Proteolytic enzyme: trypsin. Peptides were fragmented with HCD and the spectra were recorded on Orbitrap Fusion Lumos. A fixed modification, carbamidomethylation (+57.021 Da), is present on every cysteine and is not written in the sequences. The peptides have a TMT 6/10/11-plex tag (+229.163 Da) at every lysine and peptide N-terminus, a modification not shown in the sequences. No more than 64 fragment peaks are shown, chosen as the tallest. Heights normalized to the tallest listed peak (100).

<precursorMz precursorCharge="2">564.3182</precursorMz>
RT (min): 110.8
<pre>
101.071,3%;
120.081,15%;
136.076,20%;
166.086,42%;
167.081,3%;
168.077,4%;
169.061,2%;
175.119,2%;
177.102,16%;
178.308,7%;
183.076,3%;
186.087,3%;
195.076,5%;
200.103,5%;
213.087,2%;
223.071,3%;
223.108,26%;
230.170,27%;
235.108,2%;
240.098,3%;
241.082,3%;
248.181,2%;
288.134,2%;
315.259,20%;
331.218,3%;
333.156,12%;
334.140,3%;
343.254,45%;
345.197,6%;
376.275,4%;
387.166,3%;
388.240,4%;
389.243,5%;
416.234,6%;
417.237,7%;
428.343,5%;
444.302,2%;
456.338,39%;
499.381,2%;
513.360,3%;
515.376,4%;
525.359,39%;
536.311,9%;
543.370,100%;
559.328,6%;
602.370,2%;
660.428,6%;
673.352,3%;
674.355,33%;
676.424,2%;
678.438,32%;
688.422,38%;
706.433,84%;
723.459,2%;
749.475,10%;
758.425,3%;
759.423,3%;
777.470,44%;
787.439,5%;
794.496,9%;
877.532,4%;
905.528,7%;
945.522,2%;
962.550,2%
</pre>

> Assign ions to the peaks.
166.086 (y1 +F), 223.108 (y2 +G), 343.254 (b1 +I), 456.338 (b2 +I), 543.370 (b3 +S), 706.433 (b4 +Y), 777.470 (b5 +A), 905.528 (b6 +Q), 962.550 (b7 +G), 333.156 (y3-H2O), 334.140 (y3-NH3), 525.359 (b3-H2O), 688.422 (b4-H2O), 945.522 (b7-NH3), 315.259 (a1), 428.343 (a2), 515.376 (a3), 678.438 (a4), 749.475 (a5), 877.532 (a6), 186.087 (int(QG)), 200.103 (int(AQ)), 235.108 (int(YA)), 101.071 (imm. Q), 120.081 (imm. F), 136.076 (imm. Y), 230.170 (tag ion)

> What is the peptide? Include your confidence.
IISYAQGF [99%]

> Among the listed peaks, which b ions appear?
b1, b2, b3, b4, b5, b6 and b7.

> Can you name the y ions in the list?
y1 and y2.

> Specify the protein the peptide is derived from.
6-phosphogluconate dehydrogenase, decarboxylating (Pgd, Q9DCD0), residues 332 to 339.

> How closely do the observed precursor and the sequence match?
By calculation the m/z is 564.3186, which means an error of -0.6 ppm.